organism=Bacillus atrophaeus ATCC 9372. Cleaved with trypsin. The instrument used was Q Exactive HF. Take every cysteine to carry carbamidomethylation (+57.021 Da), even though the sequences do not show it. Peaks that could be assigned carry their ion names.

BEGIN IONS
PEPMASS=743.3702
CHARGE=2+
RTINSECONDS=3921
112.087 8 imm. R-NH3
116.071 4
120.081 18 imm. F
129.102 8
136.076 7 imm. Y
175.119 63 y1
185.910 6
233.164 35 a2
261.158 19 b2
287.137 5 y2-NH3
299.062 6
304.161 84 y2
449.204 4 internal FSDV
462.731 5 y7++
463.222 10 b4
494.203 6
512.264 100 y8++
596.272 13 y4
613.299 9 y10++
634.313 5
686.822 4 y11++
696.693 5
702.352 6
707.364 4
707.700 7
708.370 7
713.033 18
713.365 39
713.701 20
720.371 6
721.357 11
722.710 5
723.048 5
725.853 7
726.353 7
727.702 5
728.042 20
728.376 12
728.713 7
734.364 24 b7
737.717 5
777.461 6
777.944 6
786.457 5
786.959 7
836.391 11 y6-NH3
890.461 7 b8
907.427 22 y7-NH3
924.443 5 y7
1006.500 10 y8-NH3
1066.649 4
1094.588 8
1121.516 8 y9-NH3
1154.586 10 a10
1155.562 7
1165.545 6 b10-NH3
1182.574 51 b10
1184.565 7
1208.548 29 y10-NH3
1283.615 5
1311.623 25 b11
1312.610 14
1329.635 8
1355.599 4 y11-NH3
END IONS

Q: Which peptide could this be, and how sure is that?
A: LFSDVATRYEER
Probability correct: 0.99

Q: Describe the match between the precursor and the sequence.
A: Error -0.1 ppm vs. calculated m/z 743.3703.

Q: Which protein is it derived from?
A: Large ribosomal subunit protein bL17 (rplQ, A0ABN3ZHH9), residues 83 to 94.

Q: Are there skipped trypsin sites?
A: Count: 1. Location: after R8.

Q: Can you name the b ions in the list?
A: b2, b4, b7, b8, b10 and b11.